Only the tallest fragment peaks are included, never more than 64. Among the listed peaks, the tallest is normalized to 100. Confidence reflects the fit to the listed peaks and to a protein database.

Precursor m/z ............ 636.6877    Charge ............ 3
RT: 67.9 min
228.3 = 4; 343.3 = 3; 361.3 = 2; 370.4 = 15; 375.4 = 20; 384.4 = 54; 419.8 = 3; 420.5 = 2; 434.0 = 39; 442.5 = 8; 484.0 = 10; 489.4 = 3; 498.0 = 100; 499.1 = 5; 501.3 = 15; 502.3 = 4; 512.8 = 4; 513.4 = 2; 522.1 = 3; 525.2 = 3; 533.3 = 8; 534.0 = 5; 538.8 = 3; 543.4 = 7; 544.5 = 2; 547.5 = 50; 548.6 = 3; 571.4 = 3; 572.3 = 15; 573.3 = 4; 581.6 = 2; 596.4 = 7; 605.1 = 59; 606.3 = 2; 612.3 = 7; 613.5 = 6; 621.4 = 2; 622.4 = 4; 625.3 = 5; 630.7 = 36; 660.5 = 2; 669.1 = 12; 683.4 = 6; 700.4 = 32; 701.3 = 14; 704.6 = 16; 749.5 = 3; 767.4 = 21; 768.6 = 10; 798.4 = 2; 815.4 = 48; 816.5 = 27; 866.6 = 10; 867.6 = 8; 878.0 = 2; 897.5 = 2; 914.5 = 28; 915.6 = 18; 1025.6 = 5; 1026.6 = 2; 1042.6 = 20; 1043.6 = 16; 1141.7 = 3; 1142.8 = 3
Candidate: [+229.1629]-LTVSHVQVN[+0.9840]QAPTQR
Conf.: strong
Other possibilities: [+229.1629]-LTVSHVQVNQ[+0.9840]APTQR [very weak]
The peaks do not settle the modification site.
PTMs: a TMT 6/10/11-plex tag on the N-terminus and deamidation on N9
Error: -0.8 ppm
Matched intensity: 85%
Backbone bonds with an ion: 9 of 14
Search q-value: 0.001
Neutral mass: 1907.041 Da
Order taken from the database: T2-V3, S4-H5, P12-R15
Annotation (top candidate): 343.3 b1 | 375.4 b5-H2O²⁺ | 384.4 b5²⁺ | 434.0 b6²⁺ | 498.0 b7²⁺ | 501.3 y4 | 502.3 y4 iso1 | 512.8 y9-H2O²⁺ | 543.4 b3 | 544.5 b3 iso1 | 547.5 b8²⁺ | 571.4 y10²⁺ | 572.3 y5 | 573.3 y5 iso1 | 605.1 b9²⁺ | 612.3 b4-H2O | 630.7 precursor-H2O³⁺ | 669.1 b10²⁺ | 700.4 y6 | 701.3 y6 iso1 | 704.6 b11²⁺ | 749.5 b5-H2O | 767.4 b5 | 768.6 b5 iso1 | 798.4 y7-NH3 | 815.4 y7 | 816.5 y7 iso1 | 866.6 b6 | 914.5 y8 | 915.6 y8 iso1 | 1025.6 y9-NH3 | 1026.6 y9-NH3 iso1 | 1042.6 y9 | 1043.6 y9 iso1 | 1141.7 y10 | 1142.8 y10 iso1

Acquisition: organism=Paratrimastix pyriformis. Recorded for this sample: material: cells; tmt channels: differential centrifugation subcellular fractions (LOPIT). The proteins underwent trypsin digestion. Setup: Orbitrap Fusion, CID. Fragment m/z values are accurate only to about 0.5.